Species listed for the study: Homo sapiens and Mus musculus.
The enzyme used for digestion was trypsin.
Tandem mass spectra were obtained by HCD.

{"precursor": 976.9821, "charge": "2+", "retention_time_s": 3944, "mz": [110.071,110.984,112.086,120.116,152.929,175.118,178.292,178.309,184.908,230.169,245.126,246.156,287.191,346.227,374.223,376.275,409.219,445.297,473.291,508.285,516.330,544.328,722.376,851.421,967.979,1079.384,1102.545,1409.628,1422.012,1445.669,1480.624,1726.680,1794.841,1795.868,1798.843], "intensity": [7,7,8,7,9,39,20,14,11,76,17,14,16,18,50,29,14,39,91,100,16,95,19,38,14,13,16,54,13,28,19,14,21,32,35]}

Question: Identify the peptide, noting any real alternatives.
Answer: (tmt)-GSVAPSQMDEVDVFSR
Confidence: 99%

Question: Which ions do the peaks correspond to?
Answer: 175.118 is y1, 409.219 is y3, 508.285 is y4, 722.376 is y6, 851.421 is y7, 1409.628 is y12, 287.191 is b1, 374.223 is b2, 473.291 is b3, 544.328 is b4, 1102.545 is b9, 1445.669 is b12, 245.126 is y2-17, 346.227 is a2, 445.297 is a3, 516.330 is a4, 967.979 is prec-18^2+, 112.086 is imm R-17, 230.169 is intact tag

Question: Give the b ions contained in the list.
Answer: b1, b2, b3, b4, b9 and b12.

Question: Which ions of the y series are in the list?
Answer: y1, y3, y4, y6, y7 and y12.

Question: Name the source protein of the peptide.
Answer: Uncharacterized protein FLJ45252 homolog (Q6PIU9, Mus musculus), residues 151 to 166; number of other genes with the same peptide: 1.